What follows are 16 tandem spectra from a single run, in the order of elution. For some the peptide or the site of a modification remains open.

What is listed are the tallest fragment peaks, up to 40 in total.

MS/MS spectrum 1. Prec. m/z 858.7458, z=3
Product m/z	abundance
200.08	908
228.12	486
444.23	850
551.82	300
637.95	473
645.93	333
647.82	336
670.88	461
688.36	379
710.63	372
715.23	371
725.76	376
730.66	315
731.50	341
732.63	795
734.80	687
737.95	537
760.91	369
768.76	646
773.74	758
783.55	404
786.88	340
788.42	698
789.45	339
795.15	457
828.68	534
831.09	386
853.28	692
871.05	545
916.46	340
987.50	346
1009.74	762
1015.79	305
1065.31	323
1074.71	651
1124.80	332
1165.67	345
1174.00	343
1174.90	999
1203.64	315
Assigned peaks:
444.23 y4
788.42 y7
916.46 y8
987.50 y9
1203.64 y11
637.95 y12²⁺
730.66 y14²⁺
1009.74 y19²⁺
1174.00 y22²⁺
228.12 b2
1015.79 b19²⁺
200.08 a2
789.45 y7 13C
Call: NLTVEKQDGEGEATDAKNETPAEK (confidence 0.99)

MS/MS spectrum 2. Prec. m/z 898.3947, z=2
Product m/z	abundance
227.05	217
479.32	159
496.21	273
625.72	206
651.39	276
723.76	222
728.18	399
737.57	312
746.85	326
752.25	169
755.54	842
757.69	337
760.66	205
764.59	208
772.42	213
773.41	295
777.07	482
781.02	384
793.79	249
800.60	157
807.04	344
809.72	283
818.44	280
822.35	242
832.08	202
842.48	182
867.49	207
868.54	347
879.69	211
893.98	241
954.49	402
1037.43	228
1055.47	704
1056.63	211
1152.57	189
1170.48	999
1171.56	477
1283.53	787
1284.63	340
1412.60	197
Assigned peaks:
479.32 y5
651.39 y7
752.25 y8
867.49 y9
954.49 y10
1055.47 y11
1170.48 y12
1283.53 y13
1412.60 y14
755.54 y15²⁺
842.48 b8
1037.43 y11-H2O
1152.57 y12-H2O
496.21 b5-NH3
1056.63 y11 13C
1171.56 y12 13C
1284.63 y13 13C
Call: GDNPELDTSDTATTSGSK (confidence 0.99)

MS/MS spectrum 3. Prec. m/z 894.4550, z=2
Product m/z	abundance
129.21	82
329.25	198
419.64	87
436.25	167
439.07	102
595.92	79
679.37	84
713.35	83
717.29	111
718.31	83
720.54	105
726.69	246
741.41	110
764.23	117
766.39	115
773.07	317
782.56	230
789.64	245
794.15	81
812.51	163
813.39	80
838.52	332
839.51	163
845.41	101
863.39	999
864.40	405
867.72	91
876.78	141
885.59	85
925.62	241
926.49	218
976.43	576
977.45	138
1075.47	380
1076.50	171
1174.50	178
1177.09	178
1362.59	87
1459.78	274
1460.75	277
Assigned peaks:
436.25 y4
679.37 y6
766.39 y7
863.39 y8
976.43 y9
1075.47 y10
1174.50 y11
1362.59 y13
1459.78 y14
329.25 b3
713.35 b7
812.51 b8
925.62 b9
720.54 b14²⁺
764.23 b15²⁺
129.21 y1-H2O
845.41 y8-H2O
885.59 precursor-H2O²⁺
813.39 b8 13C
864.40 y8 13C
977.45 y9 13C
1076.50 y10 13C
1460.75 y14 13C
Call: KAEPSTVVLPSNESSDK (confidence 0.99)

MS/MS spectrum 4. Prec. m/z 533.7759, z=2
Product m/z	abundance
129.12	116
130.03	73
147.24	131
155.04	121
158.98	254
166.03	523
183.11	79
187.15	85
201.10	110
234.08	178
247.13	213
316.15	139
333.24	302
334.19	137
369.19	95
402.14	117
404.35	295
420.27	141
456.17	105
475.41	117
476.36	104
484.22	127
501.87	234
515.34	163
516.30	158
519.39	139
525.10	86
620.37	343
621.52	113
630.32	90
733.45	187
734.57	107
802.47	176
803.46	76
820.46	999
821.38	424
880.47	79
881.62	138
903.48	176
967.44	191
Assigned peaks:
147.24 y1
234.08 y2
404.35 y4
519.39 y5
620.37 y6
733.45 y7
820.46 y8
967.44 y9
484.22 y9²⁺
247.13 b2
334.19 b3
129.12 y1-H2O
802.47 y8-H2O
475.41 y9-H2O²⁺
316.15 b3-H2O
525.10 precursor-H2O²⁺
621.52 y6 13C
734.57 y7 13C
821.38 y8 13C
Call: VM(+15.99)SLTDGLSK (confidence 0.99)

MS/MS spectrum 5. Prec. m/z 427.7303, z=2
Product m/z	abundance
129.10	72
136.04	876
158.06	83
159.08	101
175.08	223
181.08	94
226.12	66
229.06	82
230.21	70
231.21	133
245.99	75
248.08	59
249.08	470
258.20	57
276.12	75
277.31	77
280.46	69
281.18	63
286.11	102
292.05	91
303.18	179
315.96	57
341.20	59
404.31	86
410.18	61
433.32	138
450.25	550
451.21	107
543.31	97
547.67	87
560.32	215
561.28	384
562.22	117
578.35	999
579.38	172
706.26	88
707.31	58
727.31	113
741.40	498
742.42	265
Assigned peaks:
175.08 y1
303.18 y3
450.25 y4
578.35 y5
741.40 y6
277.31 b2
158.06 y1-NH3
229.06 y2-NH3
286.11 y3-NH3
433.32 y4-NH3
560.32 y5-H2O
561.28 y5-NH3
249.08 a2
136.04 Y immonium
451.21 y4 13C
562.22 y5-NH3 13C
579.38 y5 13C
742.42 y6 13C
Call: LYQFGAR (confidence 0.98)

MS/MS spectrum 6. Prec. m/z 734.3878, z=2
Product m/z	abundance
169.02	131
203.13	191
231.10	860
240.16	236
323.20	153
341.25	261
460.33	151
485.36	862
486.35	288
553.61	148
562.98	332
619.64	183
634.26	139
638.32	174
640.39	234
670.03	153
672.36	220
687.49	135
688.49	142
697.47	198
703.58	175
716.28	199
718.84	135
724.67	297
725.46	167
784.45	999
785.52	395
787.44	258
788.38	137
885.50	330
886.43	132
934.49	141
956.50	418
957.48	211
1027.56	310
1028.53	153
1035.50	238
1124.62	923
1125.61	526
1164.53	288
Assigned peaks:
485.36 y4
687.49 y6
784.45 y7
885.50 y8
956.50 y9
1027.56 y10
1124.62 y11
562.98 y11²⁺
619.64 y12²⁺
231.10 b2
203.13 a2
486.35 y4 13C
785.52 y7 13C
886.43 y8 13C
957.48 y9 13C
1028.53 y10 13C
1125.61 y11 13C
Call: TEIPAATPSDPQLK (confidence 0.99)

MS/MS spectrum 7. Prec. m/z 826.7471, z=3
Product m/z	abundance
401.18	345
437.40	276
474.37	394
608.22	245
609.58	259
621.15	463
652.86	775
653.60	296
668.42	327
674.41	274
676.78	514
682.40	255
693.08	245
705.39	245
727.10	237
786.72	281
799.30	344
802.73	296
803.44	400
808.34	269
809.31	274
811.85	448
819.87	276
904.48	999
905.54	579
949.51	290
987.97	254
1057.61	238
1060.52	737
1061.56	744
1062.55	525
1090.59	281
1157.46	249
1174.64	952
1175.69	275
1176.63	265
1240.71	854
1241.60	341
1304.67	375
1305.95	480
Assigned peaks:
803.44 y7
904.48 y8
1060.52 y10
1304.67 y12
652.86 y12²⁺
674.41 b6
1061.56 b9
1174.64 b10
1057.61 y19-H2O²⁺
905.54 y8 13C
1062.55 b9 13C
Call: KFAQAQNC(+57.02)LLPM(+15.99)GVTSENVAQR (confidence 0.90)

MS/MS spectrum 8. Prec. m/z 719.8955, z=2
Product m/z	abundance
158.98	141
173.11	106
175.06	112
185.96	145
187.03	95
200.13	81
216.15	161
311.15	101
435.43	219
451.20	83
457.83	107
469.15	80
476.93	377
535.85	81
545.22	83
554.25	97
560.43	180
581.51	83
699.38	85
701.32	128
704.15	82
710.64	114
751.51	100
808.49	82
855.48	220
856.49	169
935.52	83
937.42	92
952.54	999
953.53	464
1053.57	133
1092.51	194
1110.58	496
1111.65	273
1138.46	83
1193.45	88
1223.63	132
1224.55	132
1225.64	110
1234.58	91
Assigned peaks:
175.06 y1
701.32 y6
855.48 y8
952.54 y9
476.93 y9²⁺
1053.57 y10
1110.58 y11
1223.63 y12
216.15 b2
935.52 y9-NH3
311.15 b3-H2O
469.15 b5-H2O
158.98 W immonium
953.53 y9 13C
1111.65 y11 13C
Call: NTIGTPPGGWVAIR (confidence 0.99)

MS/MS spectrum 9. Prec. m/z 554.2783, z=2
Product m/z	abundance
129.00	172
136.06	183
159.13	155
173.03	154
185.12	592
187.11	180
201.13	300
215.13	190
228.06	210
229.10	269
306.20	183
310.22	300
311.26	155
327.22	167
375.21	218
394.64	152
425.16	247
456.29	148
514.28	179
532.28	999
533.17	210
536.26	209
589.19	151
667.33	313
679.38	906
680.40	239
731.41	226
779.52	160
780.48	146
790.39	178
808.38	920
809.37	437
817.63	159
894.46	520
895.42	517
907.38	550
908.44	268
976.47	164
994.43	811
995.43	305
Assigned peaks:
306.20 y2
532.28 y4
679.38 y5
808.38 y6
907.38 y7
994.43 y8
201.13 b2
514.28 y4-H2O
790.39 y6-H2O
976.47 y8-H2O
173.03 a2
533.17 y4 13C
680.40 y5 13C
809.37 y6 13C
908.44 y7 13C
995.43 y8 13C
Call: LSVEFPEMR (confidence 0.99)

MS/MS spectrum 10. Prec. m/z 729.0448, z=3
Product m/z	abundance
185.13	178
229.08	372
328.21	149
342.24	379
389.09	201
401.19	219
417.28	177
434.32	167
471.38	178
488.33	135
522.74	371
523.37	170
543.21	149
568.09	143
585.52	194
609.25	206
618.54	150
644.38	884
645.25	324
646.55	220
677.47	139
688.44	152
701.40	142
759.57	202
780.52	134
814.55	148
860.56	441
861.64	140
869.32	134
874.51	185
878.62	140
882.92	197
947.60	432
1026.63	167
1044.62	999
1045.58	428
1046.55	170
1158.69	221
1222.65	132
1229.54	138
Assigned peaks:
434.32 y4
644.38 y6
759.57 y7
860.56 y8
947.60 y9
1044.62 y10
522.74 y10²⁺
1158.69 y11
229.08 b2
342.24 b3
417.28 y4-NH3
1026.63 y10-H2O
677.47 y14-H2O²⁺
814.55 b7 or y16-H2O²⁺
645.25 y6 13C
861.64 y8 13C
1045.58 y10 13C
Call: IDIVVC(+57.02)NAAANPSTDPILSSK (confidence 0.99)

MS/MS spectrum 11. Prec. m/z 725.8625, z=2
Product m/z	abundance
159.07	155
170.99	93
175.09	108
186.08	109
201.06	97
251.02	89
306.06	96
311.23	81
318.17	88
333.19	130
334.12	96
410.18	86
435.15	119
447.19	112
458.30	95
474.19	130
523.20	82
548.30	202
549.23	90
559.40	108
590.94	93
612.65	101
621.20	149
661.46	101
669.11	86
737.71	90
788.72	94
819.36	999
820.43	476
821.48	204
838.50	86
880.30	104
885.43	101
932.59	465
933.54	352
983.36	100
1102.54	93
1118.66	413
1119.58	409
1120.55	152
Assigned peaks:
175.09 y1
435.15 y3
548.30 y4
661.46 y5
819.36 y7
410.18 y7²⁺
932.59 y8
1118.66 y9
186.08 b2
333.19 b3
885.43 b8-H2O
159.07 W immonium
549.23 y4 13C
820.43 y7 13C
933.54 y8 13C
Call: ANM(+15.99)WLGTLLMER (confidence 0.99)

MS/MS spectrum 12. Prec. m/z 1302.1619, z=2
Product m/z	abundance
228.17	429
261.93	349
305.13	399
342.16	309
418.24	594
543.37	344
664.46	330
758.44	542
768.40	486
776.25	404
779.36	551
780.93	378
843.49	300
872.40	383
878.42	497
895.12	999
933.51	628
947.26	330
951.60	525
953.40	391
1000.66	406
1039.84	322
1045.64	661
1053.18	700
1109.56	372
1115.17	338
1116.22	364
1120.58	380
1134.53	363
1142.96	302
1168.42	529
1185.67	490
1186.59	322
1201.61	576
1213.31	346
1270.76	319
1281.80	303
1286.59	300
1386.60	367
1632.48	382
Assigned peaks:
305.13 y3
418.24 y4
758.44 y7
872.40 y8
1000.66 y10
1185.67 y12
1115.17 y21²⁺
228.17 b2
1186.59 y12 13C
Call: LNFNVDVVESDWGQGANLQVLASK (confidence 0.90)

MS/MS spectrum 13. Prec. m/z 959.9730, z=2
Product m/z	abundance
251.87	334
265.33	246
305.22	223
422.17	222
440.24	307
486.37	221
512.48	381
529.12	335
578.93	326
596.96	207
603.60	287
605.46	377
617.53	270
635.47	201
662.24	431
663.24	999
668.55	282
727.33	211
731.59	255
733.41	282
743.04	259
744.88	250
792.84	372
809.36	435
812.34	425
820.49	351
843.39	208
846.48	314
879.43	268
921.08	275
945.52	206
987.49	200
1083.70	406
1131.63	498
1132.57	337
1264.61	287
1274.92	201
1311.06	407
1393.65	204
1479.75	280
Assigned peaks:
605.46 y5
733.41 y6
846.48 y7
945.52 y8
1131.63 y10
1479.75 y13
440.24 b3
731.59 y13-H2O²⁺
422.17 b3-H2O
1132.57 y10 13C
Call: EYFSNFGEVLQVTVMR (confidence 0.90)

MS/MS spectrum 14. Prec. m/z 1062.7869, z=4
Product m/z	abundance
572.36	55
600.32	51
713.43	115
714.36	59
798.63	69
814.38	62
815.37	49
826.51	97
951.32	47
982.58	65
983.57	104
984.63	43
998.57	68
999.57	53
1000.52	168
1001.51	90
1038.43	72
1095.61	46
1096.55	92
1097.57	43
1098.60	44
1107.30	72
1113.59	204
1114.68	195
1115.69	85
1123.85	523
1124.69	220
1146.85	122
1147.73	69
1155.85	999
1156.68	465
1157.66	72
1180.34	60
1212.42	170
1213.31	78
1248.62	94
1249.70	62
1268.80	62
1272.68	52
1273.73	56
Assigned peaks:
1272.68 y11
1155.85 y20²⁺
1212.42 y21²⁺
1268.80 y22²⁺
1248.62 y35³⁺
1000.52 b10
1113.59 b11
982.58 b10-H2O
983.57 b10-NH3
1095.61 b11-H2O
1096.55 b11-NH3
984.63 b10-NH3 13C
1001.51 b10 13C
1097.57 b11-NH3 13C
Call: NGGFEEGPLVLPGSTTGVLIPPFIEDDHSPLPGWM(+15.99)VESLK (confidence 0.60)

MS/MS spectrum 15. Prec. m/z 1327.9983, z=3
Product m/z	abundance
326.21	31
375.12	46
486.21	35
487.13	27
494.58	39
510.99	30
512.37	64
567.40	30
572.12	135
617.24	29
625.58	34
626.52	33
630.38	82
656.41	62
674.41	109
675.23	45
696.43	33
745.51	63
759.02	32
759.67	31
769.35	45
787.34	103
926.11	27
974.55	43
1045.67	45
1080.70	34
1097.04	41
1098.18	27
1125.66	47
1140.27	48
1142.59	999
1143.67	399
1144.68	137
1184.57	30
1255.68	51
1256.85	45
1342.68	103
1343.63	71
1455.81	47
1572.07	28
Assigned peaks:
630.38 y6
745.51 y7
974.55 y9
1045.67 y10
1142.59 y11
572.12 y11²⁺
1255.68 y12
1455.81 y14
617.24 b5
674.41 b6
787.34 b7
1125.66 y11-NH3
486.21 b4-H2O
656.41 b6-H2O
769.35 b7-H2O
1080.70 b10-H2O
1342.68 y13 or y25²⁺
675.23 b6 13C
1143.67 y11 13C
1256.85 y12 13C
Call: EC(+57.02)ITLGIPTISLIDTNC(+57.02)NPDLADISIPANDDAIASIR (confidence 0.90)

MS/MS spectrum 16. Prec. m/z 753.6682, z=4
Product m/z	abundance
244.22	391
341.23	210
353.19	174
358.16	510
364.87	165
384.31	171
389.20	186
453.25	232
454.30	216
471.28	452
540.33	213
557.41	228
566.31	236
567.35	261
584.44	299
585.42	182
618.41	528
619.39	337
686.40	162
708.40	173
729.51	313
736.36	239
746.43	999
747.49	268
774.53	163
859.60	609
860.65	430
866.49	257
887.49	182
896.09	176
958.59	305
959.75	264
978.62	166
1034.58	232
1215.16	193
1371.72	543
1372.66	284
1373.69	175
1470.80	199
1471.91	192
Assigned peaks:
244.22 y2
358.16 y3
618.41 y5
746.43 y6
859.60 y7
958.59 y8
708.40 y12²⁺
1371.72 y24²⁺
384.31 b4
584.44 b6
566.31 b6-H2O
567.35 b6-NH3
341.23 y3-NH3 or b7²⁺
453.25 b5-H2O or y4-H2O
471.28 y4 or b5
747.49 y6 13C
860.65 y7 13C
Call: IGVNSIPAIEEVNIFKDDVVIQFINPK (confidence 0.90)

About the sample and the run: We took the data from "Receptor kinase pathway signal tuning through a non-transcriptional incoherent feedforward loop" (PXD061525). The sample material stems from Arabidopsis thaliana. Recorded for this sample: treatment: CLE45 peptide; material: roots; dose: 20 nM; time: 3 h treatment; extract: anti-GFP immunoprecipitate, gel lane 15-250 kDa. Proteins were proteolysed with trypsin. Note that the instrument was Orbitrap Fusion. Fragments were measured at unit resolution, so match them within 0.5 m/z.